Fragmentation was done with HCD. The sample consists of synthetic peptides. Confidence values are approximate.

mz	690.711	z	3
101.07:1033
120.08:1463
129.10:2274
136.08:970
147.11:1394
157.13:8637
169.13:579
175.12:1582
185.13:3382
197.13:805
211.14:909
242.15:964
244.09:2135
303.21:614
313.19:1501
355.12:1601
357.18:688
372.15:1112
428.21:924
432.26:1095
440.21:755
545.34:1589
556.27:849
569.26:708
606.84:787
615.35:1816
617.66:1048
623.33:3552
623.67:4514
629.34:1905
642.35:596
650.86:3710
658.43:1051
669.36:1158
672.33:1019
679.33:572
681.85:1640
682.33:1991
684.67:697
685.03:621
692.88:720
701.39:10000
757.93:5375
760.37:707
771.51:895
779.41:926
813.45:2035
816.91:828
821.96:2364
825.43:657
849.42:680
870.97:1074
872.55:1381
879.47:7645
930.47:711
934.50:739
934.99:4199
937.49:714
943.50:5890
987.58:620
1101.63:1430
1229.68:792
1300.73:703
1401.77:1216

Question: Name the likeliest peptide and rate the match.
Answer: AIQDQITAQNDTLLLEKR - 0.99

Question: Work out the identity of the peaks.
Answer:
| m/z | ion |
|---|---|
| 101.07 | imm. Q |
| 157.13 | a2 |
| 175.12 | y1 |
| 185.13 | b2 |
| 242.15 | IQ internal |
| 244.09 | QD internal |
| 303.21 | y2 |
| 313.19 | b3 |
| 357.18 | IQD internal |
| 372.15 | QDQ internal |
| 428.21 | b4 |
| 432.26 | y3 |
| 545.34 | y4 |
| 556.27 | b5 |
| 606.84 | y10-NH3^2 |
| 615.35 | y10^2 |
| 629.34 | y16^3 |
| 642.35 | y11-NH3^2 |
| 650.86 | y11^2 |
| 669.36 | b6 |
| 685.03 | p-NH3^3 |
| 692.88 | y12-NH3^2 |
| 701.39 | y12^2 |
| 757.93 | y13^2 |
| 771.51 | y6 |
| 813.45 | y14-NH3^2 |
| 821.96 | y14^2 |
| 870.97 | y15-NH3^2 |
| 872.55 | y7 |
| 879.47 | y15^2 |
| 934.50 | y16-H2O^2 |
| 934.99 | y16-NH3^2 |
| 943.50 | y16^2 |
| 987.58 | y8 |
| 1101.63 | y9 |
| 1229.68 | y10 |
| 1300.73 | y11 |
| 1401.77 | y12 |